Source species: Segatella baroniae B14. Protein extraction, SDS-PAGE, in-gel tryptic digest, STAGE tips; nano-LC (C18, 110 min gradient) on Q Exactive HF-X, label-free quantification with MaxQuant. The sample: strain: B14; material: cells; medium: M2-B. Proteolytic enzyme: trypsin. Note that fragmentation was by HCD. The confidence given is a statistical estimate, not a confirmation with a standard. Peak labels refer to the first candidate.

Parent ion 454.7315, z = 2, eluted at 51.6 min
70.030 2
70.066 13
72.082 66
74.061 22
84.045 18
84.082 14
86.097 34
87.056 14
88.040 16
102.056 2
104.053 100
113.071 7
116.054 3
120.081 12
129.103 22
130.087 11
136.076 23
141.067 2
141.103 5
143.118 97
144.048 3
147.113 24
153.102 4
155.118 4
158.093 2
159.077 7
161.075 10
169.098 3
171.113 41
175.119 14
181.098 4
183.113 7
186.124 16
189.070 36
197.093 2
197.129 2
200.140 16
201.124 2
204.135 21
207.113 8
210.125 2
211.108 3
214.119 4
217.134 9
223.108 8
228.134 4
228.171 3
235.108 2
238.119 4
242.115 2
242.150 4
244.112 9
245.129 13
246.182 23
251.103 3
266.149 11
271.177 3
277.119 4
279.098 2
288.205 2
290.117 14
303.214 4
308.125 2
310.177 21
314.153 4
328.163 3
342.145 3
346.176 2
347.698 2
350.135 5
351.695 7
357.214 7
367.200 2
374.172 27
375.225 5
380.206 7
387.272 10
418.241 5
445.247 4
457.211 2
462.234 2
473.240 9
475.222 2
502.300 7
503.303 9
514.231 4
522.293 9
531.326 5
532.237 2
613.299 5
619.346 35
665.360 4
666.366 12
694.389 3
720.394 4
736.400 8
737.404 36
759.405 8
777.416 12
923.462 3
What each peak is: y1 +K at 147.113 | y2 +V at 246.182 | y3 +E at 375.225 | y4 +F at 522.293 | y5 +P at 619.346 | y5(2+) at 310.177 | y6 +T at 720.394 | y7 +G at 777.416 | b2 +MG at 189.070 | b3 +T at 290.117 | y1-H2O at 129.103 | y1-NH3 at 130.087 | y2-H2O at 228.171 | y3-H2O at 357.214 | y6-H2O(2+) at 351.695 | y7-H2O at 759.405 | y7-H2O(2+) at 380.206 | a2 at 161.075 | int TPF-H2O at 328.163 | int TPF at 346.176 | int PFE at 374.172 | int PFEV at 473.240 | int TPFE at 475.222 | Imm-P at 70.066 | Imm-V at 72.082 | Imm-T at 74.061 | Imm-E-H2O at 84.045 | Imm-K-NH3 at 84.082 | Imm-E at 102.056 | Imm-M at 104.053 | Imm-F at 120.081
Best hit: MGTPFEVK
Probability: 99%
Chemical formula: C41H65N9O12S
Theoretical neutral mass: 907.4473 Da
Precursor error: +1.2 ppm
Intensity explained: 48%
From protein: Xylan 1,4-beta-xylosidase (PBR_1276, D8DTM5)
Taxon: Segatella baroniae
Observed mass: 907.448 Da
Order not fixed by the main ion series: none
Further peaks fit a co-eluting peptide: AVAYDVLR, charge 2, m/z 453.76; its peaks: b2 at 171.113 | y1 at 175.119 | b3 at 242.150 | y2 at 288.205 | y3 at 387.272 | y4 at 502.300 | y5 at 665.360 | y6 at 736.400